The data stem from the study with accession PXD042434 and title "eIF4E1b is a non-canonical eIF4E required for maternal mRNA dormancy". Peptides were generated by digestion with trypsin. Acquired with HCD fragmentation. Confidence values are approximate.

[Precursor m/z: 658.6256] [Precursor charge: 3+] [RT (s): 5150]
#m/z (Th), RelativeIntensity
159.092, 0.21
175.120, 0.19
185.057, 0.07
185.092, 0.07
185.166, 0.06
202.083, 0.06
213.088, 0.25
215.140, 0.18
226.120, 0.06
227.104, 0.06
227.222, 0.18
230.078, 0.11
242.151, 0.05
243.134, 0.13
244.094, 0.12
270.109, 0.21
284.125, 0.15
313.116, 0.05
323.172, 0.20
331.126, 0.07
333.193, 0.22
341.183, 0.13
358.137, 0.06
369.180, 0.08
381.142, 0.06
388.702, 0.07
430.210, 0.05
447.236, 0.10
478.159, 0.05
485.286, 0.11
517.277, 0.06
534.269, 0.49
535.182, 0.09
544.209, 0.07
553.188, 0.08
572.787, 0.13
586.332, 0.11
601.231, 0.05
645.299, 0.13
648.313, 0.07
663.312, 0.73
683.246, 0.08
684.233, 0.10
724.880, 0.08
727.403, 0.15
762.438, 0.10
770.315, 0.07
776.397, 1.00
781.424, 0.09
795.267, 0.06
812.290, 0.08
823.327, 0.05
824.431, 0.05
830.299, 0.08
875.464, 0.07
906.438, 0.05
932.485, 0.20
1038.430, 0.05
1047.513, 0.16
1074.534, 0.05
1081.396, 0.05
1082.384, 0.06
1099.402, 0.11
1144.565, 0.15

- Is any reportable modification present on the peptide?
  No, none to report.

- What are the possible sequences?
  DNGPEGMEPDGVIESNWK, 99%

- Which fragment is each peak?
  159.092 imm. W | 185.092 internal-PD-CO | 202.083 a2 | 213.088 internal-PD | 215.140 internal-IE-CO | 227.104 internal-PE | 230.078 b2 | 243.134 internal-IE | 270.109 internal-PDG | 284.125 internal-GPE | 313.116 internal-ESN-H2O | 331.126 internal-ESN | 333.193 y2 | 369.180 internal-PDGV | 388.702 y6 2+ | 430.210 y3-NH3 | 447.236 y3 | 534.269 y4 | 544.209 internal-PEGME | 553.188 b6-NH3 | 572.787 y10 2+ | 645.299 y5-H2O | 663.312 y5 | 683.246 b7-H2O | 684.233 b7-NH3 | 776.397 y6 | 812.290 b8-H2O | 830.299 b8 | 875.464 y7 | 932.485 y8 | 1047.513 y9 | 1081.396 b11-H2O | 1082.384 b11-NH3 | 1099.402 b11 | 1144.565 y10

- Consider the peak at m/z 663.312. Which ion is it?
  Peak m/z 663.312 -> y5: the last 5 residues (ESNWK), charge 1+.